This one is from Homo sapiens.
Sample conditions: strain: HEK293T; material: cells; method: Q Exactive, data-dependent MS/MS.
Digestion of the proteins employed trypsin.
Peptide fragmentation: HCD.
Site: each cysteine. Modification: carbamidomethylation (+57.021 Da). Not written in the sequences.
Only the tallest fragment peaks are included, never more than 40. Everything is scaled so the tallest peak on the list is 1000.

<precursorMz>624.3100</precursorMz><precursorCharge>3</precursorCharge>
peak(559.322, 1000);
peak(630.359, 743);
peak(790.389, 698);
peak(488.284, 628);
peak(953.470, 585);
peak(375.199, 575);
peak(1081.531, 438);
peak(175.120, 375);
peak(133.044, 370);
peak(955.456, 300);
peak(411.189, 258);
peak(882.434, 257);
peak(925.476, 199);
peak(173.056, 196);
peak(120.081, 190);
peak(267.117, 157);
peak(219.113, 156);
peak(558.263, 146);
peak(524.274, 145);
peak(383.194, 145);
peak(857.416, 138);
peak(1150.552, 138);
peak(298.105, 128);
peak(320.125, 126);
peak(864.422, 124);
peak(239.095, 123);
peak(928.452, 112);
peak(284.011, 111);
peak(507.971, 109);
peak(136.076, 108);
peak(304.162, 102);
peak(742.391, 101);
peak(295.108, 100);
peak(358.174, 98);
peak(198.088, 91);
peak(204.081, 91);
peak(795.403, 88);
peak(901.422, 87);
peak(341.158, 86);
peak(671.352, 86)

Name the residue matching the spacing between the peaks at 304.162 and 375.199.
The spacing of 71.037 matches alanine (A), whose residue mass is 71.037.

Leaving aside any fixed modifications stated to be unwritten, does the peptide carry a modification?
Yes, as follows: cyclisation to pyroglutamate on the N-terminus.

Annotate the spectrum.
{"y5": 559.322, "y6": 630.359, "y7": 790.389, "y4": 488.284, "b9": 953.470, "y3": 375.199, "b10": 1081.531, "y1": 175.120, "imm(C(cam))": 133.044, "b4": 411.189, "b8": 882.434, "a9": 925.476, "b5": 524.274, "a4": 383.194, "b3": 298.105, "b8-H2O": 864.422, "y2": 304.162, "y3-NH3": 358.174, "b7": 795.403, "y8-NH3": 901.422}

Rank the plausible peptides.
(pyro)-QGELIRDSAQCAAIAER, 0.99

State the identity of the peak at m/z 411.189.
What appears at m/z 411.189 is b4, namely the first 4 residues (QGEL), charge 1+.